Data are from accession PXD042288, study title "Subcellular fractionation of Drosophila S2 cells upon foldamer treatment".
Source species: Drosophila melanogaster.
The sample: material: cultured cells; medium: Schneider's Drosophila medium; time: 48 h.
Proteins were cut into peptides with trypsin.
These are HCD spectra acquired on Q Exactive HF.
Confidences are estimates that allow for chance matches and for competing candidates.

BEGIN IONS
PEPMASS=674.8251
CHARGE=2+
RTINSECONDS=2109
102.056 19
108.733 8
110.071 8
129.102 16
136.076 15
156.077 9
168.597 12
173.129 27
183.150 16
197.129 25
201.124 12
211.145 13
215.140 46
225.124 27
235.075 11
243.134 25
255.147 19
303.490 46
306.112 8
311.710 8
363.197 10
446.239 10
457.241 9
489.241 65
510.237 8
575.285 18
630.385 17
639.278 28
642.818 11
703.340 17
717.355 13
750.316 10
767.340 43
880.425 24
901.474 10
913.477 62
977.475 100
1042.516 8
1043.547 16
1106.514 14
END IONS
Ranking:
* ELEPLQEM(ox)TSR (0.99)
Modified residues: oxidation on M8; Molecular formula: C55H93N15O22S; Calculated mass: 1347.6340 Da; Precursor mass error: +1.2 ppm; Explained intensity: 64%; Backbone bonds with an ion: 7 of 10; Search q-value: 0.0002; Protein: MOB kinase activator-like 3 (Mob3, Q9VL13); Location: 204-214; Species: Drosophila melanogaster; Residues whose order the peaks leave open: E1-L2, T9-R11
Marked peaks: 363.197 is y3 | 510.237 is y4 | 639.278 is y5 | 767.340 is y6 | 880.425 is y7 | 977.475 is y8 | 489.241 is y8++ | 1106.514 is y9 | 243.134 is b2 | 446.239 is y4-CH4SO | 703.340 is y6-CH4SO | 750.316 is y6-NH3 | 913.477 is y8-CH4SO | 457.241 is y8-CH4SO++ | 1042.516 is y9-CH4SO | 225.124 is b2-H2O | 102.056 is a1 | 215.140 is a2 | 183.150 is internal-PL-CO | 211.145 is internal-PL